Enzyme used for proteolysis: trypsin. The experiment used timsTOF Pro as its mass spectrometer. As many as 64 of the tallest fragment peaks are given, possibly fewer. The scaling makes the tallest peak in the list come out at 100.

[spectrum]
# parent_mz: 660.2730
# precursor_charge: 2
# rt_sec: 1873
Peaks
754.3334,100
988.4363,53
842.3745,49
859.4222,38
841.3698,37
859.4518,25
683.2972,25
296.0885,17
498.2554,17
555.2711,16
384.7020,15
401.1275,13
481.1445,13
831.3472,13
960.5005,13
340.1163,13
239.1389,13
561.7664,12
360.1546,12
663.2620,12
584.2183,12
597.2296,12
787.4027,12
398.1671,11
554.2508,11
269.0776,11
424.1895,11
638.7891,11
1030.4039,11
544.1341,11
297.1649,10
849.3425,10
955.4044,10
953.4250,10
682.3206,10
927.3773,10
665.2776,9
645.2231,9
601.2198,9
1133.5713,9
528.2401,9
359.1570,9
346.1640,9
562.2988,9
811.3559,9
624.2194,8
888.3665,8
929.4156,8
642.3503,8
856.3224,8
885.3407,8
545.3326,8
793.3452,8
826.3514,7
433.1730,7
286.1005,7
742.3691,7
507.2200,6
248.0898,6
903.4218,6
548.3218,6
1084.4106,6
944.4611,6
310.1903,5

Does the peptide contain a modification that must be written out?
Nope.

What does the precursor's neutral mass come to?
Using (m/z − 1.00728) × 2, the mass is 1318.531 Da.

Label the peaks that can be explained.
754.3334: y(6) | 988.4363: y(8) | 841.3698: y(7) | 683.2972: y(5) | 554.2508: y(4) | 665.2776: y(5)-H2O

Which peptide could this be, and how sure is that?
DSEFSAEYSER - secure, 99%

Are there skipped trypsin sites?
None.

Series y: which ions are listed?
y4, y5, y6, y7 and y8.